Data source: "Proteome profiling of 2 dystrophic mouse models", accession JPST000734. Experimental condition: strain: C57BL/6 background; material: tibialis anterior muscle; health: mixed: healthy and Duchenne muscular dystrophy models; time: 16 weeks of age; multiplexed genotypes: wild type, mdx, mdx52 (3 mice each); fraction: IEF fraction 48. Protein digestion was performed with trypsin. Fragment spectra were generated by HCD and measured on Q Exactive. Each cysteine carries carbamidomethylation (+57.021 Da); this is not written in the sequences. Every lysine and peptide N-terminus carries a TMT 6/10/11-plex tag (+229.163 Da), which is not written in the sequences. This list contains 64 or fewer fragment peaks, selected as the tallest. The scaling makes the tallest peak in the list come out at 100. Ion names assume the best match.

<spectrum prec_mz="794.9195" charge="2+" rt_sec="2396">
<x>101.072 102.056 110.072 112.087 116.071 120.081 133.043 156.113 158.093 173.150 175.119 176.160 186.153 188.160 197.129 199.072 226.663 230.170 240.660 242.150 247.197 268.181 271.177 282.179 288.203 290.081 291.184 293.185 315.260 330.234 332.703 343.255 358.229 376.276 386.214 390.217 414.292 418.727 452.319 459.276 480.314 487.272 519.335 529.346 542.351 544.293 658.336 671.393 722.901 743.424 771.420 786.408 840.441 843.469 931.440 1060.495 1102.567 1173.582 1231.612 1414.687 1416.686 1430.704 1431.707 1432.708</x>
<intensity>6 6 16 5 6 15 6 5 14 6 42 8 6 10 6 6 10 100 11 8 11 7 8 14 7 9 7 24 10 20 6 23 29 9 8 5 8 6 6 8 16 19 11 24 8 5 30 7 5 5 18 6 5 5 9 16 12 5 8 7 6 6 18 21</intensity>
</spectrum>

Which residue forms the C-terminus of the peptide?
R, that is, arginine.

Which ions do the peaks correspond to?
[(175.12, "y1+"), (288.20, "y2+"), (529.35, "y4+"), (1102.57, "y9+"), (1231.61, "y10+"), (358.23, "b1+"), (487.27, "b2+"), (544.29, "b3+"), (658.34, "b4+"), (771.42, "b5+"), (1060.50, "b7+"), (1173.58, "b8+"), (158.09, "y1-NH3+"), (271.18, "y2-NH3+"), (330.23, "a1+"), (459.28, "a2+"), (743.42, "a5+"), (786.41, "parent-NH3++"), (101.07, "immonium Q"), (102.06, "immonium E"), (112.09, "immonium R-NH3"), (133.04, "immonium C(cam)"), (230.17, "intact tag")]

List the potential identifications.
* QEGNLCELQIR (confidence 0.99)

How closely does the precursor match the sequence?
Theory gives m/z 794.9194; the error is then +0.2 ppm.

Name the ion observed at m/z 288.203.
Identity of m/z 288.203: y2+ - the last 2 residues (IR), charge 1+.

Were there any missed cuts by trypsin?
None were missed.

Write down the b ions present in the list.
b1, b2, b3, b4, b5, b7 and b8.